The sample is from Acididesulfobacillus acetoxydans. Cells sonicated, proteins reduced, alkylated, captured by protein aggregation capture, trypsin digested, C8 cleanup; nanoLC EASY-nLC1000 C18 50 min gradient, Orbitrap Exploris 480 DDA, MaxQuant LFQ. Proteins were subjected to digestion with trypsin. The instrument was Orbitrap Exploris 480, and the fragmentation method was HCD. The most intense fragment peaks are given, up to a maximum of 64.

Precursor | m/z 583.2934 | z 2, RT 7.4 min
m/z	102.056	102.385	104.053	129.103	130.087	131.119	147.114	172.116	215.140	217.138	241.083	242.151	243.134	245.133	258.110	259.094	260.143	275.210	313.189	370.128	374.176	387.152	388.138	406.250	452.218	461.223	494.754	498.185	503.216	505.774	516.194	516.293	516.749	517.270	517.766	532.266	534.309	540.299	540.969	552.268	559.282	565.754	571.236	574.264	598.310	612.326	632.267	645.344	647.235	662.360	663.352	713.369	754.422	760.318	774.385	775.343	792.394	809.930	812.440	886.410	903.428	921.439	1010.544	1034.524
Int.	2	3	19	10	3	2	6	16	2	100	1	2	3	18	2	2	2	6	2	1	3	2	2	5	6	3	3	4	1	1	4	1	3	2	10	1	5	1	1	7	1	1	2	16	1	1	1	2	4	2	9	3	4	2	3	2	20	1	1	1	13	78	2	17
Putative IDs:
#1 MIEEEQMKK (90%)
Molecular formula: C48H84N12O17S2; Calculated mass: 1164.5519 Da; Matched intensity: 80%; Backbone bonds with an ion: 8 of 8; Protein: Large ribosomal subunit protein bL19 (rplS, A0A8S0W4Z3); Organism: Acididesulfobacillus acetoxydans; Observed mass: 1164.572 Da; Residues whose order the peaks leave open: none
Fragment assignments: 217.138 = a2 | 921.439 = y7 | 792.394 = y6 | 104.053 = imm. M | 245.133 = b2 | 1034.524 = y8 | 903.428 = y7-18 | 517.766 = y8^2 | 129.103 = y1-18 | 663.352 = y5 | 147.114 = y1 | 275.210 = y2 | 452.218 = y7-18^2 | 534.309 = y4 | 406.250 = y3 | 516.194 = int EEEQ | 130.087 = y1-17 | 374.176 = b3 | 461.223 = y7^2 | 774.385 = y6-18 | 243.134 = int IE | 260.143 = int MK | 215.140 = int IE-28 | 102.056 = imm. E | 387.152 = int EEQ | 760.318 = b6 | 258.110 = int EQ | 259.094 = int EE | 388.138 = int EEE | 645.344 = y5-18 | 241.083 = int EE-18 | 503.216 = b4 | 370.128 = int EEE-18 | 632.267 = b5
Likely also present: LQALKGQPTVTHDGRK (3+), giving 242.151 = b2 | 313.189 = b3 | 612.326 = y5 | 713.369 = y6 | 812.440 = y7 | 1010.544 = y9